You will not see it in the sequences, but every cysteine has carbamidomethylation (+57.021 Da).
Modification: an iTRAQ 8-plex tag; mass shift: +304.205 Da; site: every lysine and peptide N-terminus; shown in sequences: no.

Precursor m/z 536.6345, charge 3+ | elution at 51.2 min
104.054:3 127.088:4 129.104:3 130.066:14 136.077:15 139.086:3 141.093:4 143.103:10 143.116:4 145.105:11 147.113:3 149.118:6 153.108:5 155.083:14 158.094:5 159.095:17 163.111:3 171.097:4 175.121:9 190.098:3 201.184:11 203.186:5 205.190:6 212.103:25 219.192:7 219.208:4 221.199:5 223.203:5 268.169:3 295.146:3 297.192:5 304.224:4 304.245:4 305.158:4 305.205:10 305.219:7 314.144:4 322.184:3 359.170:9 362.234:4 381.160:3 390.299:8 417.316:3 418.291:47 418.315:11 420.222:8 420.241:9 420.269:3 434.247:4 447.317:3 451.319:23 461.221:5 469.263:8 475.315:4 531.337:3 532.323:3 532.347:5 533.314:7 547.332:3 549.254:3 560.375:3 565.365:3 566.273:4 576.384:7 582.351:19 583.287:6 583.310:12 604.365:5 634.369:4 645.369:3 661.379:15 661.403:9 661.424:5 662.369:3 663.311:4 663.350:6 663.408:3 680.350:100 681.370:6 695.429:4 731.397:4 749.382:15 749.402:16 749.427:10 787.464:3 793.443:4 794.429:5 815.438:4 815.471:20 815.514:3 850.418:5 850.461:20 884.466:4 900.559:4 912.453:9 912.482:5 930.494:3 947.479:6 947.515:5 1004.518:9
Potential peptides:
1) LWGPGLPNFFR - 99%
PTMs: only the fixed ones
Molecular formula: C72[13C]7H114N19[15N]O16
Calculated mass: 1606.8927 Da
Explained intensity: 40%
Backbone bonds with an ion: 9 of 10
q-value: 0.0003
Ion assignments: 680.350 is y5; 418.291 is b1; 212.103 is int. GPG; 815.471 is b5; 850.461 is y7; 159.095 is imm(W); 359.170 is int. PNF; 661.403 is b3; 1004.518 is y9; 175.121 is y1; 390.299 is a1; 469.263 is y3; 576.384 is a2; 947.515 is y8; 604.365 is b2; 158.094 is y1-NH3; 566.273 is y4-NH3; 305.158 is y2-NH3; 793.443 is y6; 322.184 is y2; 930.494 is y8-NH3

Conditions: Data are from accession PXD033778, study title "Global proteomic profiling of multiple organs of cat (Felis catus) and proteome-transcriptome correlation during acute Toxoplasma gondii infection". Sample species: Felis catus. Sample details: time: 7 days post-infection. Enzyme used for proteolysis: trypsin. Instrument = TripleTOF 5600.